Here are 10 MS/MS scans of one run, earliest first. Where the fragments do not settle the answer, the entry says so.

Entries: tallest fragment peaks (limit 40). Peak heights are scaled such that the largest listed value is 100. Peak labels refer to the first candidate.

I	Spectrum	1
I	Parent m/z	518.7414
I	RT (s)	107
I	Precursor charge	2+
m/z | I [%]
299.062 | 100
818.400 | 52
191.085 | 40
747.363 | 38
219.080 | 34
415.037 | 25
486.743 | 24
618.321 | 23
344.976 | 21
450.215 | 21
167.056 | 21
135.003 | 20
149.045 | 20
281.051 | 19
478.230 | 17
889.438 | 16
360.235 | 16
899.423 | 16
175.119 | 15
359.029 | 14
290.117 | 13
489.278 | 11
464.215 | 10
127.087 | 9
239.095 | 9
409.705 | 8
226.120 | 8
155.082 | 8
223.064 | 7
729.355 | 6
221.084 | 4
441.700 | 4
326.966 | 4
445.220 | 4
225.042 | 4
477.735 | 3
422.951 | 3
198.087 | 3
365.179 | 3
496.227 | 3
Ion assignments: 155.082: b2-CH4SO | 175.119: y1 | 191.085: a2 | 219.080: b2 | 226.120: b3-CH4SO | 290.117: b3 | 360.235: y2 | 365.179: y5-H2O 2+ | 409.705: y6 2+ | 445.220: y7 2+ | 486.743: precursor-CH4SO 2+ | 489.278: y3 | 618.321: y4 | 729.355: y5-H2O | 747.363: y5 | 818.400: y6 | 889.438: y7
Candidate: M(ox)AAEEEK(cam)R (70%); else other (30%)
Neutral mass: 1035.468 Da

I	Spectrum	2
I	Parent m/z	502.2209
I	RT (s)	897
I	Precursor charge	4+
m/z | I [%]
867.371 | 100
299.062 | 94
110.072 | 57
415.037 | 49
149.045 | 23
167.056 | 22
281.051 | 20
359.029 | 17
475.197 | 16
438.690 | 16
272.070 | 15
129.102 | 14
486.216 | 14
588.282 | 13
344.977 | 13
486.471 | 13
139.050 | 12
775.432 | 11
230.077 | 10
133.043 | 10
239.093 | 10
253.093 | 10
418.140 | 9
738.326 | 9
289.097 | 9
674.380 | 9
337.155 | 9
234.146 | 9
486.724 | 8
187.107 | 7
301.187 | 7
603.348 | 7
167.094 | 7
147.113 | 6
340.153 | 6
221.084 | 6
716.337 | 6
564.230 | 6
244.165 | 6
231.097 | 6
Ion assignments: 110.072: immonium H | 129.102: y1-H2O | 133.043: immonium C(cam) | 147.113: y1 | 244.165: y2 | 253.093: b2 | 564.230: y4
Candidate: HDVM(ox)AHVHTFGH(cam)C(cam)C(cam)PK (15%); else HDVM(ox)AHVH(cam)TFGHC(cam)C(cam)PK (10%); else HDVM(ox)AH(cam)VHTFGHC(cam)C(cam)PK (10%); else other (65%)
Neutral mass: 2004.854 Da

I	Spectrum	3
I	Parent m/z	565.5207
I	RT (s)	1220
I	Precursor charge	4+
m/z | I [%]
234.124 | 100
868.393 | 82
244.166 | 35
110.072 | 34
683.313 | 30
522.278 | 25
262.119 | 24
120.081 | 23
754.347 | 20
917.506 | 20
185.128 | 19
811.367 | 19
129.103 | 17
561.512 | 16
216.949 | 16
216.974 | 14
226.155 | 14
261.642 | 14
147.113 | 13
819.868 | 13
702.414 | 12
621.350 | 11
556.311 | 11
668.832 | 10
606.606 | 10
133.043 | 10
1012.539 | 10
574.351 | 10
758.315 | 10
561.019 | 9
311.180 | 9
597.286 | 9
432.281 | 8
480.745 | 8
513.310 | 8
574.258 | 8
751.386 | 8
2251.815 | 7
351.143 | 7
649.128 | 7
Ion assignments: 110.072: immonium H | 120.081: immonium F | 129.103: y1-H2O | 133.043: immonium C(cam) | 147.113: y1 | 226.155: y2-H2O | 244.166: y2 | 261.642: b4 2+ | 311.180: b5 2+ | 351.143: y5 2+ | 480.745: b8 2+ | 522.278: b4 | 561.019: precursor-H2O 4+ | 621.350: b5 | 668.832: b11-H2O 2+ | 751.386: b12 2+ | 754.347: y12 2+ | 758.315: y6 | 819.868: y13 2+
Candidate: LRHDVMAHVH(cam)TFGHC(cam)C(cam)PK (30%); else other (70%)
Neutral mass: 2258.054 Da

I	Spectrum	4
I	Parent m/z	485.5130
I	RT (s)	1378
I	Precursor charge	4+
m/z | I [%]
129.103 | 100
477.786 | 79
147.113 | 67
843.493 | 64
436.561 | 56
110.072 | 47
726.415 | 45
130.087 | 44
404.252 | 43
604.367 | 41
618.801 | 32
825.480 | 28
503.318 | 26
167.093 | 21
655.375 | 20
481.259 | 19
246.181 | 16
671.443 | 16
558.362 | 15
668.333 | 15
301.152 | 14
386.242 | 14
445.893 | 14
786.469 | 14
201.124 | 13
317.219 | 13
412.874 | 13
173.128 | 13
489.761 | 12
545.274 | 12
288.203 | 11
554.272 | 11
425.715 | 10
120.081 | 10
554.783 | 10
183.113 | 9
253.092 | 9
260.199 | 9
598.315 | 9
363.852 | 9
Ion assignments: 110.072: immonium H | 129.103: y1-H2O | 130.087: y1-NH3 | 147.113: y1 | 167.093: a1 | 173.128: VT-CO internal | 183.113: VT-H2O internal | 201.124: VT internal | 260.199: y2 | 386.242: y4-H2O | 404.252: y4 | 412.874: b9 3+ | 425.715: b6 2+ | 445.893: b10 3+ | 481.259: y9 2+ | 489.761: b7 2+ | 503.318: y5 | 545.274: b8-H2O 2+ | 554.272: b8 2+ | 598.315: b15 3+ | 604.367: y6 | 618.801: b9 2+ | 668.333: b10 2+
Candidate: H(cam)LRQEEKEEVTVGSLK (25%); else (cam)-HLRQEEKEEVTVGSLK (20%); else HLRQEE(cam)KEEVTVGSLK (10%); else HLRQE(cam)EKEEVTVGSLK (10%); else other (35%)
Neutral mass: 1938.023 Da

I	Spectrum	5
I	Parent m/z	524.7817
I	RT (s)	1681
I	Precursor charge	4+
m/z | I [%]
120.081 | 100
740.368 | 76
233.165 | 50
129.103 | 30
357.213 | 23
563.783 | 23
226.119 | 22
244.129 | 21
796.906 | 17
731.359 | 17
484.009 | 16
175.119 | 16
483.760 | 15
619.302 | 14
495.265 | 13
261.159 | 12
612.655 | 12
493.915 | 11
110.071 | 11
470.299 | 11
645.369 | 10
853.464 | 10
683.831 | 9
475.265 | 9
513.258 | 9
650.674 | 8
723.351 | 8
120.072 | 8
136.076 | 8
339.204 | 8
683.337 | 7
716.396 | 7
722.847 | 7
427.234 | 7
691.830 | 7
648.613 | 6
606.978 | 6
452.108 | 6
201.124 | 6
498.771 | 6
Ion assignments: 110.071: immonium H | 120.081: immonium F | 175.119: y1 | 226.119: PQ internal | 233.165: a2 | 244.129: b4-NH3 2+ | 261.159: b2 | 339.204: LPQ internal | 357.213: LDK internal | 427.234: y7 2+ | 470.299: LDKL internal | 475.265: y3 | 493.915: y13 3+ | 513.258: y9 2+ | 563.783: y10 2+ | 612.655: y16 3+ | 619.302: y11-NH3 2+ | 645.369: y5 | 683.337: y12-NH3 2+ | 691.830: y12 2+ | 716.396: y6 | 731.359: y13-H2O 2+ | 740.368: y13 2+ | 796.906: y14 2+ | 853.464: y7
Candidate: FLDKLPQQTGDHAGIK(cam)DR (45%); else FLDKLPQQTGDHAGIKD(cam)R (30%); else other (25%)
Neutral mass: 2095.098 Da

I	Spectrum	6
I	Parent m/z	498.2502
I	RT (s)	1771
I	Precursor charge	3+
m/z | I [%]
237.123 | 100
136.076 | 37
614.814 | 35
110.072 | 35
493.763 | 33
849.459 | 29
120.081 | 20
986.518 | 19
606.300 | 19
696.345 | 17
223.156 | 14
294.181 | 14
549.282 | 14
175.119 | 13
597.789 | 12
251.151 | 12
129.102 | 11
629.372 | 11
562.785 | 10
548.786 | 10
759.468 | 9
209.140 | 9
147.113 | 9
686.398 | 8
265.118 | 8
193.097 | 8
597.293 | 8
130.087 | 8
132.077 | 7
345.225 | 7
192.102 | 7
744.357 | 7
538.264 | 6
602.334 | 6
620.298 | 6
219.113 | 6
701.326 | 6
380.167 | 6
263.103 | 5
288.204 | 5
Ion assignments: none
Candidate: no confident match
Neutral mass: 1491.729 Da

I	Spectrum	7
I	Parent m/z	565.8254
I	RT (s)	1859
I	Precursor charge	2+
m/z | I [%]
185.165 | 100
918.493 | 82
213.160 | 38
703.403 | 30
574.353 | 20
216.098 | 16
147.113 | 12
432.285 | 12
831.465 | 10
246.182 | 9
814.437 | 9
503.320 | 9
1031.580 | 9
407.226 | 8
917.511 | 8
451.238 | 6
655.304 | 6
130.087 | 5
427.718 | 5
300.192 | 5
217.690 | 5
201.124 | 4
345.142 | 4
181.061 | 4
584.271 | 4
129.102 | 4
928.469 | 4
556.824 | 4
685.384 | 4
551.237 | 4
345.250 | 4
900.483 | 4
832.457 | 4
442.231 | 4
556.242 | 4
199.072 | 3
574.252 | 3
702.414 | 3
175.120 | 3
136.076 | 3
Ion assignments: 129.102: y1-H2O | 130.087: y1-NH3 | 147.113: y1 | 185.165: a2 | 201.124: LS internal | 213.160: b2 | 216.098: SQ internal | 246.182: y2 | 300.192: b3 | 345.142: SQQ(deam) internal | 345.250: y3 | 407.226: y8-H2O 2+ | 432.285: y4 | 451.238: y9-NH3 2+ | 503.320: y5 | 556.824: precursor-H2O 2+ | 574.353: y6 | 685.384: y7-H2O | 703.403: y7 | 814.437: y8-NH3 | 831.465: y8 | 900.483: y9-H2O | 918.493: y9 | 1031.580: y10
Candidate: VLSQQ(deam)AASVVK (95%)
Chemical formula: C49H87N13O17
Precursor error: +1.7 ppm
Species: Homo sapiens
Neutral mass: 1129.636 Da

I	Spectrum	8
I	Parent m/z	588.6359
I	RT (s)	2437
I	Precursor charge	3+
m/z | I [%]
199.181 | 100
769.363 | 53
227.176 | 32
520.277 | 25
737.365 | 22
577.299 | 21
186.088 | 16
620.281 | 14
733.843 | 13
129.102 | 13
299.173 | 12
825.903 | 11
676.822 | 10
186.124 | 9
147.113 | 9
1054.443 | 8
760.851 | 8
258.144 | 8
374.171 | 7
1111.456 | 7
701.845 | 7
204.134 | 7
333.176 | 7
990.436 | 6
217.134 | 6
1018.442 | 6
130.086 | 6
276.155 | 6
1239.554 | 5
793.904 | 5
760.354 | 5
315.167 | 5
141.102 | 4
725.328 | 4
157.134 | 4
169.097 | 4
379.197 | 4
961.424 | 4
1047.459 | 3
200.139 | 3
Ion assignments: 129.102: y1-H2O | 130.086: y1-NH3 | 147.113: y1 | 186.088: AN internal | 199.181: a2 | 227.176: b2 | 258.144: y2-H2O | 276.155: y2 | 299.173: LAN internal | 315.167: K(cam)E internal | 374.171: EPF internal | 520.277: y4 | 620.281: y9 2+ | 676.822: y10 2+ | 701.845: y11-CH4SO 2+ | 725.328: y11-NH3 2+ | 733.843: y11 2+ | 737.365: y12-CH4SO 2+ | 760.354: y6-H2O | 760.851: y12-NH3 2+ | 769.363: y12 2+ | 793.904: y13-CH4SO 2+ | 825.903: y13 2+ | 990.436: y8-CH4SO | 1054.443: y8 | 1239.554: y9
Candidate: LLANLK(cam)EM(ox)EEPFEK (35%); else LLANLKE(cam)M(ox)EEPFEK (25%); else other (40%)
Neutral mass: 1762.886 Da

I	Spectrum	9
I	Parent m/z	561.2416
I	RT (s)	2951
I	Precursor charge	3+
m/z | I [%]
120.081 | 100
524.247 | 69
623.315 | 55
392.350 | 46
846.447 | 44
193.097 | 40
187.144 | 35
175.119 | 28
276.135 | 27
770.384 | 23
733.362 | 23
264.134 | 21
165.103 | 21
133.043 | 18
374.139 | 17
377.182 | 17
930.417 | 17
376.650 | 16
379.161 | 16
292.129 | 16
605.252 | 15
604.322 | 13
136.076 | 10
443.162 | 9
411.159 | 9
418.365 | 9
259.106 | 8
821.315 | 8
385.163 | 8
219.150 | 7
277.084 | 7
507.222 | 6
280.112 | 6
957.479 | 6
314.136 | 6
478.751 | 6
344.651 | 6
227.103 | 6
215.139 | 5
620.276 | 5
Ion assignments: 120.081: immonium F | 133.043: immonium C(cam) | 136.076: immonium Y | 175.119: y1 | 193.097: a1 | 227.103: PE internal | 264.134: a2 | 277.084: EM(ox) internal | 292.129: b2 | 314.136: SPE internal | 374.139: PEM(ox) internal | 377.182: y3 | 379.161: b3 | 507.222: y4-NH3 | 524.247: y4 | 605.252: b5 | 623.315: y5 | 770.384: y6 | 930.417: y7
Candidate: (cam)-YASPEM(ox)C(cam)FVFSDR (70%); else other (30%)
Neutral mass: 1680.703 Da

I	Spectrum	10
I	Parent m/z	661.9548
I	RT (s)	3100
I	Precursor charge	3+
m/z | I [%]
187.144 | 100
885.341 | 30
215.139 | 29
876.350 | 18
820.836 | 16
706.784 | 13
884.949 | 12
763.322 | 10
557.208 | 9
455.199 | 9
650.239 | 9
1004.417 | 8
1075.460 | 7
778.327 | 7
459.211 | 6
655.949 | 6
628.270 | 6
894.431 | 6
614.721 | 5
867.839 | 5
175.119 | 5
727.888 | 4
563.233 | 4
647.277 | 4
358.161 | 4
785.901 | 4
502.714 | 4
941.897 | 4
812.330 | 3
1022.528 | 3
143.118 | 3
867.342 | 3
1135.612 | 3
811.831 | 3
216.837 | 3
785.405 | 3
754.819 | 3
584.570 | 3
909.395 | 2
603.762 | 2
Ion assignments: 175.119: y1 | 187.144: a2 | 215.139: b2 | 358.161: LED internal | 459.211: b4 | 502.714: y8 2+ | 563.233: y4 | 614.721: y10 2+ | 628.270: y16 3+ | 650.239: y11 2+ | 655.949: precursor-H2O 3+ | 706.784: y12 2+ | 754.819: y13-NH3 2+ | 763.322: y13 2+ | 778.327: y6 | 811.831: y14-H2O 2+ | 812.330: y14-NH3 2+ | 820.836: y14 2+ | 876.350: y15-H2O 2+ | 909.395: b8 | 941.897: y16 2+ | 1004.417: y8 | 1075.460: y9
Candidate: TLEDILADAPESQNNC(cam)R plus a calcium ion in place of two protons (+37.947 Da), site not determined (90%)
Species: Homo sapiens
Neutral mass: 1982.843 Da

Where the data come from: Biological source: Homo sapiens. The protease used was trypsin. Which instrument and fragmentation? Q Exactive and HCD.